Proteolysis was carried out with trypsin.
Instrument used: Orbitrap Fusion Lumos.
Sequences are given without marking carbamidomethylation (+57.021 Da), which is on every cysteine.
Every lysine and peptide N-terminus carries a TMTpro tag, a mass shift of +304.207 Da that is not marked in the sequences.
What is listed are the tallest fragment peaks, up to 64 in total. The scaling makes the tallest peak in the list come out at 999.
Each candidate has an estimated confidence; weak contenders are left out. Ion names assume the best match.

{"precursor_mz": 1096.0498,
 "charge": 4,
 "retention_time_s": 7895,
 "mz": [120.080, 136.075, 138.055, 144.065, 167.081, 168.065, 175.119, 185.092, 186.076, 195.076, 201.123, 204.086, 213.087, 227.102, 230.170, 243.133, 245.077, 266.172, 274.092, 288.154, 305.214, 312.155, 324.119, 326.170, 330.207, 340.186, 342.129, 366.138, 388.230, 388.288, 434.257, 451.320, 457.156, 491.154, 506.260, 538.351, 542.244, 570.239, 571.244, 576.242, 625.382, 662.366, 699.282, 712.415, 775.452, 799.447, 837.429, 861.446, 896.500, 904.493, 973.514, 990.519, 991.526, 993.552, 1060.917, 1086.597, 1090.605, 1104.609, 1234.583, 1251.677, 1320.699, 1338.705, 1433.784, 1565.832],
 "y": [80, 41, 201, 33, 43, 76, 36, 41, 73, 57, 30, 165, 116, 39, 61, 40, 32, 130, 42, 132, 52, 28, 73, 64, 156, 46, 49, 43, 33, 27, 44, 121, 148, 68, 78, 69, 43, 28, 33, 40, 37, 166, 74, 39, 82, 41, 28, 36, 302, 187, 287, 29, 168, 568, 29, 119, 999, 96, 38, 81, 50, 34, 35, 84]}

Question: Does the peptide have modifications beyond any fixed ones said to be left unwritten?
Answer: Yes, this peptide carries phosphorylation on S23.

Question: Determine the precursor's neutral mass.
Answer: Neutral mass = 4 × (m/z − 1.00728) = 4380.170 Da.

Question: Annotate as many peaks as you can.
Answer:
451.320: y1
538.351: y2
625.382: y3
712.415: y4
799.447: y5
896.500: y6
993.552: y7
1090.605: y8
434.257: b1
662.366: b3
775.452: b4
904.493: b5
991.526: b6
1104.609: b7
1251.677: b8
1338.705: b9
1565.832: b11
973.514: b6-H2O
1086.597: b7-H2O
1320.699: b9-H2O
1433.784: b10-H2O
167.081: int. PS-H2O
185.092: int. PS
201.123: int. SI
213.087: int. PD
227.102: int. EP
243.133: int. LE
245.077: int. DE
312.155: int. VPD
324.119: int. PDE-H2O
326.170: int. PDL
340.186: int. IEP
342.129: int. PDE
457.156: int. PDED
491.154: int. EPS[Phospho]P
570.239: int. PDEDI
699.282: int. PDEDIE
120.080: imm(F)
305.214: intact tag

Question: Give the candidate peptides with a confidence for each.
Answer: EIDLESIFSLNPDLVPDEDIEPS[Phospho]PELPPPSSSSK 98%

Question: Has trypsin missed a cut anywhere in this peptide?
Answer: No.

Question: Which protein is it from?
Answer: Kinesin-like protein KIF2A (Kif2a, P28740), residues 53 to 86.